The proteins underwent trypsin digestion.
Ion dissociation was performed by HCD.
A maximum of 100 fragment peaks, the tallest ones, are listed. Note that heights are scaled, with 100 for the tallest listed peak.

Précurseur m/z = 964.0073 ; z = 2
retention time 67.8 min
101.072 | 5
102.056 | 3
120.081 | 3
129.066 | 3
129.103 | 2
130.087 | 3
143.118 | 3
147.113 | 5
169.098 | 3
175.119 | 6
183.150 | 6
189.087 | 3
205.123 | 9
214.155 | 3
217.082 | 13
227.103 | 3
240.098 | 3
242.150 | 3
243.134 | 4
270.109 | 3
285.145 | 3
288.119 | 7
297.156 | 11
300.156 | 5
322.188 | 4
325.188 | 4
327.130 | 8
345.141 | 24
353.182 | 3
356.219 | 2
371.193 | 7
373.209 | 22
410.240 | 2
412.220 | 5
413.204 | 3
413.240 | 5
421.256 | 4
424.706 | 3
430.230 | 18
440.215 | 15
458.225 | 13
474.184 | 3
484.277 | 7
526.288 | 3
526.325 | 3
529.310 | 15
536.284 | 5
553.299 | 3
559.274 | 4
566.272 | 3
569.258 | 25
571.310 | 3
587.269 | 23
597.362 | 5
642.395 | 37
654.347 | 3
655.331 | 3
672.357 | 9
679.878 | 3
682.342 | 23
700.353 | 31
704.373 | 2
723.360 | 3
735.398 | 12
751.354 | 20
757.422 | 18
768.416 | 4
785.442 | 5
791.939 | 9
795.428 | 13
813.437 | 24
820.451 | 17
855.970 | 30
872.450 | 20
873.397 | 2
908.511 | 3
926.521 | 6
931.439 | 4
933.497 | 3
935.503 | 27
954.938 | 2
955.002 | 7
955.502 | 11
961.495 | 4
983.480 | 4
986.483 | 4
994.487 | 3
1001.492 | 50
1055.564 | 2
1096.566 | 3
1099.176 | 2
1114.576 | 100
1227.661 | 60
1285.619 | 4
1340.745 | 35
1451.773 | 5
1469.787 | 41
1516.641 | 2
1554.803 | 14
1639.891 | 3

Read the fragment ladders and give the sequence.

With a charge of 2+, the precursor at m/z 964.0073 amounts to 1926.000 Da as a neutral molecule.

y-ion ladder, read starting at the C-terminus, from H2O plus a proton (19.018):
y1 147.113: +128.095 = K
y3 373.209: +226.096 = a gap (could be E + P, in either order)
y4 529.310: +156.101 = R
y5 642.395: +113.085 = L/I
y6 757.422: +115.027 = D
y7 872.450: +115.028 = D
y8 1001.492: +129.042 = E
y9 1114.576: +113.084 = L/I
y10 1227.661: +113.085 = L/I
y11 1340.745: +113.084 = L/I
y12 1469.787: +129.042 = E
y14 1639.891: +170.104 = a gap (could be A + V, or G + L/I, in either order)
Whole peptide (MH+) minus the last y ion: 287.12 = a gap (could be T + W, in either order)

Reading from the N-terminal end, the b series starts at a proton (1.007):
b2 217.082: +216.075 = a gap (could be D + T, or E + S, in either order)
b3 288.119: +71.037 = A
b4 345.141: +57.022 = G
b5 458.225: +113.084 = L/I
b6 587.269: +129.044 = E
b7 700.353: +113.084 = L/I
b8 813.437: +113.084 = L/I
b9 926.521: +113.084 = L/I
b10 1055.564: +129.043 = E
b12 1285.619: +230.055 = possibly D + D
b14 1554.803: +269.184 = a gap (could be L/I + R, in either order)
(MH+ - H2O) less the final b ion: 354.19 = a gap (residues unknown)

These singly charged ions give only part of the sequence: <gap 216.075>AGLELLLEDDLR<gap 226.096>K. L stands for leucine or isoleucine, which have the same mass.

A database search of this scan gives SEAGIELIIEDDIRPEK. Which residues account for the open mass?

Gap 216.075 -> SE (216.075)
Gap 226.096 -> PE (226.095)
Total: 1925.995 Da calculated, 1926.000 Da from the precursor.

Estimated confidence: 0.99
Peak annotations: 101.07 [AG-CO internal], 102.06 [Imm-E], 129.07 [AG internal], 129.10 [y1-H2O+], 130.09 [y1-NH3+], 147.11 [y1+], 189.09 [a2+], 217.08 [b2+], 227.10 [PE internal], 242.15 [AGI internal], 243.13 [IE internal], 270.11 [b3-H2O+], 288.12 [b3+], 300.16 [GIE internal], 327.13 [b4-H2O+], 345.14 [b4+], 356.22 [IEL internal], 371.19 [EAGI internal], 373.21 [y3+], 413.24 [GIEL internal], 430.23 [a5+], 440.22 [b5-H2O+], 458.23 [b5+], 529.31 [y4+], 559.27 [a6+], 569.26 [b6-H2O+], 587.27 [b6+], 642.40 [y5+], 672.36 [a7+], 682.34 [b7-H2O+], 700.35 [b7+], 735.40 [y12++], 757.42 [y6+], 785.44 [a8+], 791.94 [y13++], 795.43 [b8-H2O+], 813.44 [b8+], 820.45 [y14++], 855.97 [y15++], 872.45 [y7+], 908.51 [b9-H2O+], 926.52 [b9+], 955.00 [parent-H2O++], 955.50 [parent-NH3++], 983.48 [y8-H2O+], 1001.49 [y8+], 1055.56 [b10+], 1096.57 [y9-H2O+], 1114.58 [y9+], 1227.66 [y10+], 1285.62 [b12+], 1340.75 [y11+], 1451.77 [y12-H2O+], 1469.79 [y12+], 1554.80 [b14+], 1639.89 [y14+]